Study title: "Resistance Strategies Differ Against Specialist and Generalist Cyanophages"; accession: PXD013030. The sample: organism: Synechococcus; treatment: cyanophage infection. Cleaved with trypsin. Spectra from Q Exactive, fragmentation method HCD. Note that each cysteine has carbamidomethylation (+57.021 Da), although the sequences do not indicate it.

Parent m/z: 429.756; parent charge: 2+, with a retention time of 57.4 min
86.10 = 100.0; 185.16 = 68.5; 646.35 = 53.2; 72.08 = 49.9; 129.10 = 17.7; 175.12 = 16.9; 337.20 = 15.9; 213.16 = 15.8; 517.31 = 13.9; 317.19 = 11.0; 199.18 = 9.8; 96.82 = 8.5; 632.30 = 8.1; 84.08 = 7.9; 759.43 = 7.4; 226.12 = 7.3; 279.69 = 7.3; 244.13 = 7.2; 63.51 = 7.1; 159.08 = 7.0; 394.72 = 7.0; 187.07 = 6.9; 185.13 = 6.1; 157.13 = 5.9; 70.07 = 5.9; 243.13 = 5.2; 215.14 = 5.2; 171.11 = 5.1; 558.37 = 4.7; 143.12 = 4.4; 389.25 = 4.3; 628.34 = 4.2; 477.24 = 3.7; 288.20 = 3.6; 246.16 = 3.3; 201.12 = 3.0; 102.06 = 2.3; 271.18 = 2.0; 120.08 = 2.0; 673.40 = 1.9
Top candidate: VIEQTLR - confident
Formula: C37H67N11O12 | Calculated mass: 857.4971 Da | Bond coverage: 6 of 6 | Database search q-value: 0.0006 | Residues the ladder does not order: none
Peaks accounted for:
86.10 → L/I immonium
185.16 → a2
646.35 → y5
72.08 → V immonium
175.12 → y1
213.16 → b2
517.31 → y4
759.43 → y6
243.13 → internal-IE
215.14 → internal-TL
389.25 → y3
628.34 → y5-H2O
288.20 → y2
102.06 → E immonium
271.18 → y2-NH3